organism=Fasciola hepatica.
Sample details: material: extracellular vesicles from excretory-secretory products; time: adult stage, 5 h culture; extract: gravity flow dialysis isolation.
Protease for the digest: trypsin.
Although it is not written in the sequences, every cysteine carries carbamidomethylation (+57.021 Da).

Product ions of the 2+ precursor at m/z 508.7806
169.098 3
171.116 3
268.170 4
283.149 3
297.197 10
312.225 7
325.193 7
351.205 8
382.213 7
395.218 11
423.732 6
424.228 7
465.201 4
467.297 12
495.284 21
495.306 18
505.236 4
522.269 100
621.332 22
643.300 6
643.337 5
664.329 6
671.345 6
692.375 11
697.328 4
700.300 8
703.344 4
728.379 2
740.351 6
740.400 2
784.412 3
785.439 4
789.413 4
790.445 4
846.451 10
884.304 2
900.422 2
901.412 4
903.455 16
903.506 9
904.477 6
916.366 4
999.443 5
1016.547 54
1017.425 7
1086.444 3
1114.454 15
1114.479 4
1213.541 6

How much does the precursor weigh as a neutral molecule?
That works out to 1015.547 Da: (m/z − 1.00728) × 2.

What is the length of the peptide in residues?
Its length is 10 residues.

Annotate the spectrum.
169.10 = int. PA, 171.12 = b2, 325.19 = b4, 395.22 = y7++, 423.73 = y8++, 467.30 = a6, 495.28 = b6, 505.24 = y4-NH3, 522.27 = y4, 621.33 = y5, 692.38 = y6, 789.41 = y7, 846.45 = y8, 903.46 = y9

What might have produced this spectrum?
LGGPAVPYSR
Assignment confidence: near certain, 99%

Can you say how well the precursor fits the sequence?
The calculated m/z comes out at 508.7798, for an error of +1.5 ppm.